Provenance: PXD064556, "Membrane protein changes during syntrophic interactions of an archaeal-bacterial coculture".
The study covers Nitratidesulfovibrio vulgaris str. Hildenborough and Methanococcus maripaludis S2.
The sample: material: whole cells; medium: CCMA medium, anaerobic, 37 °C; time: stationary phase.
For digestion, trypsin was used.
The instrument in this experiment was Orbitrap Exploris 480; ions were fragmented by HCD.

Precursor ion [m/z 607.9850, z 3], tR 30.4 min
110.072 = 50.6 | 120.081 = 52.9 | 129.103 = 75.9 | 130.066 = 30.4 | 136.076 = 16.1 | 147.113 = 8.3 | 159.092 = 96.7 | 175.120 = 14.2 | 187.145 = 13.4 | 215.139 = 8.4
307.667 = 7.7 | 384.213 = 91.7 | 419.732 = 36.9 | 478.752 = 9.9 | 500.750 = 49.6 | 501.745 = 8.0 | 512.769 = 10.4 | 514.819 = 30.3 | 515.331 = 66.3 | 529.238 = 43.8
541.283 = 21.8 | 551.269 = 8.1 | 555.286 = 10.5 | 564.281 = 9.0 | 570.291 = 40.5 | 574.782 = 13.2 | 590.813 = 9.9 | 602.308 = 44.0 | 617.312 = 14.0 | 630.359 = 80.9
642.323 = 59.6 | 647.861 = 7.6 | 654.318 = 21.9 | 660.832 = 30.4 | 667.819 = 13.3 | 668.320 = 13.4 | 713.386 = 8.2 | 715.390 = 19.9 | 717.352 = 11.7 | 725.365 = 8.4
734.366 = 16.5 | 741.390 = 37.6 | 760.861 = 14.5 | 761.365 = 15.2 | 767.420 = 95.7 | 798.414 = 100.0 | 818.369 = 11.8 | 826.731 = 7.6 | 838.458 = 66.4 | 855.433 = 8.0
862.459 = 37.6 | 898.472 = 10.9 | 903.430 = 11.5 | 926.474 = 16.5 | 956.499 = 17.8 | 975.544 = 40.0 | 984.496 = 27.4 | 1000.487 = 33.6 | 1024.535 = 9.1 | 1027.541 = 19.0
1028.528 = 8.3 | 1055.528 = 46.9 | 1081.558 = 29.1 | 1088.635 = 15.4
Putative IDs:
1. AARDDIVGWAHDVRGAI: confident, 99%
Modifications: none; Calculated monoisotopic mass: 1820.9282 Da; Precursor error: +2.7 ppm; Matched intensity: 58%; Bonds covered: 8 of 16; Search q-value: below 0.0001; Neutral mass: 1820.933 Da
Interpreted peaks:
mz,ion
110.072,Imm-H
159.092,Imm-W
384.213,y7++
419.732,y8++
512.769,y9++
515.331,y5
529.238,b5
541.283,y10++
590.813,y11++
602.308,prec-NH3+++
630.359,y6
642.323,b6
654.318,b12++
741.390,b7
767.420,y7
798.414,b8
838.458,y8
956.499,a9
984.496,b9
1024.535,y9
1027.541,a10
1055.528,b10
1081.558,y10
Likely co-fragmented peptide: KLIFIGPSWR, 2+, precursor 608.87. Ions: y1 175.120, y6 715.390, y7 862.459, y8 975.544, y9 1088.635